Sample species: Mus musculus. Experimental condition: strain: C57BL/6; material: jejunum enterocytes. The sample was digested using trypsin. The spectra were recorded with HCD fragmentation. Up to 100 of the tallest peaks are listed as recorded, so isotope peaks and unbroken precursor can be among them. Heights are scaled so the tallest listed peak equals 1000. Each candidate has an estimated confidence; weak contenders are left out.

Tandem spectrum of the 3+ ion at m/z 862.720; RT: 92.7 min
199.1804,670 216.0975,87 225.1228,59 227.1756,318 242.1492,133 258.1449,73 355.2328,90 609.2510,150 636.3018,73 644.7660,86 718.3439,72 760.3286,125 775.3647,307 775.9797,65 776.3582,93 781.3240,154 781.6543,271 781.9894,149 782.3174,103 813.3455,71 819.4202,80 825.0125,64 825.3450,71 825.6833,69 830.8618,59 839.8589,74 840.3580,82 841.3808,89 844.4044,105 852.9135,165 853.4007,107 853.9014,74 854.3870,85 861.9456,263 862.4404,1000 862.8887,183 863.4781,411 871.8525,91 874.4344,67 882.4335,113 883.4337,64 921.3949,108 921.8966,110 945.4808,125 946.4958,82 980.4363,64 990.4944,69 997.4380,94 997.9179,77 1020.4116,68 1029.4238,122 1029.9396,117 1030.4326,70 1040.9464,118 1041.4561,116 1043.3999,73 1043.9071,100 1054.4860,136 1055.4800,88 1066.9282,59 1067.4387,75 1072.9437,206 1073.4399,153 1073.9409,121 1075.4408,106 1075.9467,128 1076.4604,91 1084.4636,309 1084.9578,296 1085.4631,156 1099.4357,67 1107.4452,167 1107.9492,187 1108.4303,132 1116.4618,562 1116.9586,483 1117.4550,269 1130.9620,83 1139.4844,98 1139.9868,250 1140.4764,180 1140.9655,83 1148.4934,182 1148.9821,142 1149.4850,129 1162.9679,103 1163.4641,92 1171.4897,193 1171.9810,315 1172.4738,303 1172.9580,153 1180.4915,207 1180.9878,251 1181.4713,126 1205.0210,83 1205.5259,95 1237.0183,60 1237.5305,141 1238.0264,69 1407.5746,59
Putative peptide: ILQSSSEVGYDAMLGDFVNM[Oxidation]VEK with a calcium ion in place of two protons (+37.947 Da) (unlocalised)
Chance of being right: 90%
Next best: n/a
Peak annotations:
199.1804: a2
227.1756: b2
258.1449: y2-H2O
355.2328: b3
636.3018: y5
718.3439: y6-NH3
839.8589: y15-CH4SO 2+
840.3580: y15-CH4SO 2+ isotope
841.3808: precursor-CH4SO 3+
871.8525: y15 2+
882.4335: y7
883.4337: y7 isotope
921.3949: y16 2+
921.8966: y16 2+ isotope
980.4363: y8-NH3
990.4944: y9-CH4SO
1020.4116: y18-H2O 2+
1029.4238: y18 2+
1040.9464: y19-CH4SO 2+
1041.4561: y19-CH4SO 2+ isotope
1054.4860: y9
1055.4800: y9 isotope
1072.9437: y19 2+
1073.4399: y19 2+ isotope
1073.9409: y19 2+ 2nd isotope
1084.4636: y20-CH4SO 2+
1084.9578: y20-CH4SO 2+ isotope
1085.4631: y20-CH4SO 2+ 2nd isotope
1107.4452: y20-H2O 2+
1107.9492: y20-H2O 2+ isotope
1116.4618: y20 2+
1116.9586: y20 2+ isotope
1117.4550: y20 2+ 2nd isotope
1148.4934: y21-CH4SO 2+
1171.4897: y21-H2O 2+
1171.9810: y21-NH3 2+
1172.4738: y21-NH3 2+ isotope
1180.4915: y21 2+
1180.9878: y21 2+ isotope
1237.0183: y22 2+
1237.5305: y22 2+ isotope
1238.0264: y22 2+ 2nd isotope